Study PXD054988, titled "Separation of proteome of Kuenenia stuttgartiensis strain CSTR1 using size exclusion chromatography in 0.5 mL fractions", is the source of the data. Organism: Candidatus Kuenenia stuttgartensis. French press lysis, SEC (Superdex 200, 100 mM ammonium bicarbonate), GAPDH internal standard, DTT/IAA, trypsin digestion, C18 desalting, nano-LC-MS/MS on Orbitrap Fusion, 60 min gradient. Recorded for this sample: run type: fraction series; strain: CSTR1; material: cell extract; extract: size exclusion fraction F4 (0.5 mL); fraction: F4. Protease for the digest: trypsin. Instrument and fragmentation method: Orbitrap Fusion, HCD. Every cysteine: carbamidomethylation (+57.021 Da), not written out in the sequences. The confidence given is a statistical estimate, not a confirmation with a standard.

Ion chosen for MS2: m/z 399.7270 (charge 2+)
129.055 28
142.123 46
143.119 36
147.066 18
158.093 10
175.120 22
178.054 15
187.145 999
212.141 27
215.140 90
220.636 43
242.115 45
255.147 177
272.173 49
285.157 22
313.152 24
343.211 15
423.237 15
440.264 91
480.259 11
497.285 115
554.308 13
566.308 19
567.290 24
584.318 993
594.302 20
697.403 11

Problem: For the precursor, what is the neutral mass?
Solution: 797.439 Da = 2 × (m/z − 1.00728).

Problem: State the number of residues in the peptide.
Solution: 8 residues long.

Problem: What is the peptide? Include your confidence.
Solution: TISGPAPR
Match confidence: near certain, 99%
Other possibilities: none found

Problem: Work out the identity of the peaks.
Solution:
y1-NH3	158.093
y1	175.120
a2	187.145
b2	215.140
y4 2+	220.636
internal SGP	242.115
y2-NH3	255.147
y2	272.173
internal SGPA	313.152
y3	343.211
y4-NH3	423.237
y4	440.264
y5-NH3	480.259
y5	497.285
y6-H2O	566.308
y6-NH3	567.290
y6	584.318
y7	697.403